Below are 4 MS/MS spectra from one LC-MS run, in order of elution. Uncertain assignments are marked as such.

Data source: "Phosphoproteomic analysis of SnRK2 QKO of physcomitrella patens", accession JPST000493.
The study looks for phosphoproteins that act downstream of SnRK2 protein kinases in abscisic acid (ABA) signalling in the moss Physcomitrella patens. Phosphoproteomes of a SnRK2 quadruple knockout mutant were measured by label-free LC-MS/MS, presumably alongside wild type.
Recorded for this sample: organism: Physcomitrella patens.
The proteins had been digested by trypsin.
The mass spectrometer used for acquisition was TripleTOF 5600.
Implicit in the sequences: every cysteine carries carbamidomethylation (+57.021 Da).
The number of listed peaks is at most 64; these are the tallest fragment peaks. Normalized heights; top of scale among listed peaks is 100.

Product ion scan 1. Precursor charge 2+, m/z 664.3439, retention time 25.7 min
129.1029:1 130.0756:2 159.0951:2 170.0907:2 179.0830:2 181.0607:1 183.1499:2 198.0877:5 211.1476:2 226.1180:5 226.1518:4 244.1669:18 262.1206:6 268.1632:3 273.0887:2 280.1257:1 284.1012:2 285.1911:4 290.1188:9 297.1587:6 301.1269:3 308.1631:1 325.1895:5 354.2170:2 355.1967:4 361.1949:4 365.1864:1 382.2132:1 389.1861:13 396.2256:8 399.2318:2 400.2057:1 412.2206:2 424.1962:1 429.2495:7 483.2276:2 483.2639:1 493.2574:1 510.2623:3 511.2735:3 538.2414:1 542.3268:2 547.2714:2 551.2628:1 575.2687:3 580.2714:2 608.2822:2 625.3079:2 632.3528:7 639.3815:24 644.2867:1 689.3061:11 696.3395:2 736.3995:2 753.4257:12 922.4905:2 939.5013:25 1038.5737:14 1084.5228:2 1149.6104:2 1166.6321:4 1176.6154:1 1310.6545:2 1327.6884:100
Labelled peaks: no assignments
Plausible peptides: none found

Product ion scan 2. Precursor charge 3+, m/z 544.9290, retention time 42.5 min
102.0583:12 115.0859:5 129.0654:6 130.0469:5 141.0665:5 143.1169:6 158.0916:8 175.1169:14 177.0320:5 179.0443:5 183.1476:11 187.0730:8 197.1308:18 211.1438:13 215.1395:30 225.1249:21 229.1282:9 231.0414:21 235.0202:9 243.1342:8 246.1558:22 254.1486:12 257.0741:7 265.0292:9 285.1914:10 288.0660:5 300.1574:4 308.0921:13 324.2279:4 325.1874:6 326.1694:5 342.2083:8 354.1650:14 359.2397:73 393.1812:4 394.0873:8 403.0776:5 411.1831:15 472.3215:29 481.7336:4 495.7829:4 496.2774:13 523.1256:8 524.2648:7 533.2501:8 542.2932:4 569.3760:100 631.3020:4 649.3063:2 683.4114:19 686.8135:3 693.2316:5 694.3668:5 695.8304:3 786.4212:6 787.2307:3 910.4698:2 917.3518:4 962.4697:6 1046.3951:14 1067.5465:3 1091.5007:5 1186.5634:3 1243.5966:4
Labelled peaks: no assignments
Plausible peptides: no reliable match

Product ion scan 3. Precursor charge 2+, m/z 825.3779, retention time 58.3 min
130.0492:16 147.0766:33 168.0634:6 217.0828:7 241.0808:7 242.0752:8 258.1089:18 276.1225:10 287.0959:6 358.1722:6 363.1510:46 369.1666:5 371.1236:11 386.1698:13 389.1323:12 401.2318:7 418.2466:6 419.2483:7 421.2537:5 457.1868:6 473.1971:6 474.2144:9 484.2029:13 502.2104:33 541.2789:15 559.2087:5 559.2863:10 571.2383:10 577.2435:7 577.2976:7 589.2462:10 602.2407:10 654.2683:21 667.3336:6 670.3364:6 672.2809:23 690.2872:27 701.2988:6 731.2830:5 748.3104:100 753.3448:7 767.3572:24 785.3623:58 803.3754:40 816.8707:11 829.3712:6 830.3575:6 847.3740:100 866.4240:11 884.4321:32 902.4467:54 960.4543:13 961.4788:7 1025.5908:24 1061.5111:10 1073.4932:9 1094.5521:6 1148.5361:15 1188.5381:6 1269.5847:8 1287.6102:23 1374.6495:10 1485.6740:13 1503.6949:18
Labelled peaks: no assignments
Plausible peptides: unassigned

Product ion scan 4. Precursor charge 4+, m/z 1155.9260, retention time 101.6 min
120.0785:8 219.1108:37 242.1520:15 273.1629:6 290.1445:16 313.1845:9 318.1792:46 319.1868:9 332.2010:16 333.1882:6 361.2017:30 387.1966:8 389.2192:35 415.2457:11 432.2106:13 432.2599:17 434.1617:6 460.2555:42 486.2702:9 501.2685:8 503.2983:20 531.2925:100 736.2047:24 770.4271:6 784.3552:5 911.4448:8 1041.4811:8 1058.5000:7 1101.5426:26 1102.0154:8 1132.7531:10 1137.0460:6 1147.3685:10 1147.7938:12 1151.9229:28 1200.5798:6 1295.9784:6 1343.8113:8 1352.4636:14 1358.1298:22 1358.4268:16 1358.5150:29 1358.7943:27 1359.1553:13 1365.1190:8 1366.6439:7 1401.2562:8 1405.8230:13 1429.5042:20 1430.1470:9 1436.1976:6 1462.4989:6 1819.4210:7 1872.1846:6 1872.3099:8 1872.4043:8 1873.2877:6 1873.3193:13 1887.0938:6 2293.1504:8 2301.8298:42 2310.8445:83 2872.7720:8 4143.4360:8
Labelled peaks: no assignments
Plausible peptides: no reliable match